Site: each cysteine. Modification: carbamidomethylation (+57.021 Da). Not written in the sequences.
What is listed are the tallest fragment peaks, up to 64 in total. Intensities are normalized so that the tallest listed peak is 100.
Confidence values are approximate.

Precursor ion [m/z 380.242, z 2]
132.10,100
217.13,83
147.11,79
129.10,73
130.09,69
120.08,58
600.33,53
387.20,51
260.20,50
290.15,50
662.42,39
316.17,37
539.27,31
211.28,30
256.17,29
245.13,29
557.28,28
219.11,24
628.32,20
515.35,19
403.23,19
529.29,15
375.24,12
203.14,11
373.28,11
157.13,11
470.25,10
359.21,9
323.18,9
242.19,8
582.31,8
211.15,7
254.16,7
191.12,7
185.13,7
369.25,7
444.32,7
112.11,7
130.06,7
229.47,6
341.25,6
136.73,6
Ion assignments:
a2 217.13
y1 147.11
y1-H2O 129.10
y1-NH3 130.09
F immonium 120.08
b4 387.20
y2 260.20
internal-FAA 290.15
y6 662.42
b3 316.17
internal-AAI 256.17
b2 245.13
internal-FA 219.11
y5 515.35
internal-FAAI 403.23
y3 373.28
internal-AI-CO 157.13
a4 359.21
y2-H2O 242.19
internal-FA-CO 191.12
internal-AI 185.13
internal-AAIL 369.25
y4 444.32
Ranked matches:
#1 PFAAILK (confidence 0.99)
Modified residues: none | Molecular formula: C38H62N8O8 | Calculated monoisotopic mass: 758.4691 Da | Intensity explained: 68% | Bonds covered: 6 of 6 | Observed mass: 758.469 Da | Stretches of unproven order: none

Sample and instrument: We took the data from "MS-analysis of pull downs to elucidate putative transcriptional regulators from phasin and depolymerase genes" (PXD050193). The analysed material came from Cupriavidus necator H16. The protease used was trypsin. Instrument of acquisition: Q Exactive HF. Peaks come from MaxQuant's processed lists, in which most multiply charged fragments are given as 1+.